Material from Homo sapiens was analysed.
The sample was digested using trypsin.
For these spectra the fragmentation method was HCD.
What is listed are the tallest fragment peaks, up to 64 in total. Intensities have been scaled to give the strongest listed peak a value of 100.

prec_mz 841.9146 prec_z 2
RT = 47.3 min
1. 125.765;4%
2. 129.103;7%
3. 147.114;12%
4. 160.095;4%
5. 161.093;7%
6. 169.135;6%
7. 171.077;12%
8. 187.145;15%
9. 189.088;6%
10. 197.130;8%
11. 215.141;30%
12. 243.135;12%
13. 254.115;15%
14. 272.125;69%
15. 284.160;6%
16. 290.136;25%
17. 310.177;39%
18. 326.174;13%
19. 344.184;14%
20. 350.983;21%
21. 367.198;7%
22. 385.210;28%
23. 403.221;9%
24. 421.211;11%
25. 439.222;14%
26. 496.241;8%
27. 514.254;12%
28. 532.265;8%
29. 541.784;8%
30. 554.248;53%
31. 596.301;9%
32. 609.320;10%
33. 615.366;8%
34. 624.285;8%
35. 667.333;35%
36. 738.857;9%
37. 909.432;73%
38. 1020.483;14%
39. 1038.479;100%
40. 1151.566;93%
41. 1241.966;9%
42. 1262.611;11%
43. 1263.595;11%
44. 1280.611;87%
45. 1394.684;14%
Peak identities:
147.114: y1
310.177: y2
439.222: y3
554.248: y4
667.333: y5
909.432: y7
1038.479: y8
1151.566: y9
1280.611: y10
189.088: b2
290.136: b3
403.221: b4
532.265: b5
129.103: y1-18
421.211: y3-18
171.077: b2-18
272.125: b3-18
385.210: b4-18
514.254: b5-18
161.093: a2
187.145: internal-TL-28
197.130: internal-TL-18
215.141: internal-TL
243.135: internal-LE
326.174: internal-TLE-18
344.184: internal-TLE
Proposed sequence: TSTLELQ[+0.9840]NQLDEYK
How sure: very strong, 98%
Not ruled out: none in contention
Formula: C72H115N17O29 | Precursor error: +5.9 ppm | Source protein: Cingulin-like protein 1 (CGNL1, Q0VF96) | Residues: 966-979 | Taxon: Homo sapiens | Stretches of unproven order: T1-S2, N8-Q9